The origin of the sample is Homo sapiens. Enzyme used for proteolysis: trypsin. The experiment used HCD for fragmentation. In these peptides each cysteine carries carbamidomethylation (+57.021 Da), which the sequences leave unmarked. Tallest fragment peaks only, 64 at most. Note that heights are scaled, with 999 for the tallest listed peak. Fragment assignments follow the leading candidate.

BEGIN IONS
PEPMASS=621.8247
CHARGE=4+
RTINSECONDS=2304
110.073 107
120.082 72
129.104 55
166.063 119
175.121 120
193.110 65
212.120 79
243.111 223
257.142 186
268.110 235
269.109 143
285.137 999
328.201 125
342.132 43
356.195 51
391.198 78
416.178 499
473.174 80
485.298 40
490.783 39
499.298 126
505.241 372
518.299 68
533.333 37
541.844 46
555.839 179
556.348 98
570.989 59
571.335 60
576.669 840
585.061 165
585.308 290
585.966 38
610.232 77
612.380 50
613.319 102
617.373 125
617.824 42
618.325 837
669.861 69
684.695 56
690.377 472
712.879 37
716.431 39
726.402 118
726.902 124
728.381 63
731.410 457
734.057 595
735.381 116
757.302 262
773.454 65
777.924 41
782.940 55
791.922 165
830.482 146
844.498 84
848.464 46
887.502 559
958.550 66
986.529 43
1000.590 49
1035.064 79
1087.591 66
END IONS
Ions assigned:
110.073  Imm-H
120.082  Imm-F
175.121  y1+
257.142  a2+
269.109  internal HM
285.137  b2+
342.132  internal PED
391.198  y3+
416.178  b3+
473.174  internal MPED
505.241  y4+
576.669  y14+++
585.061  y19++++
585.308  y19++++ isotope
618.325  y5+
690.377  y17+++
731.410  y6+
734.057  y18+++
757.302  b6+
844.498  y7+
958.550  y8+
986.529  y16++
1035.064  y17++
1087.591  y9+
Candidate: FHMPEDVREKKENLLLNSER
Est. probability: 99%
Monoisotopic mass: 2483.2591 Da; Error: +4.3 ppm; Explained intensity: 64%; Bond coverage: 13 of 19; Organism: Homo sapiens; Observed mass: 2483.270 Da; Order not fixed by the main ion series: E5-D6, V7-K11, S18-E19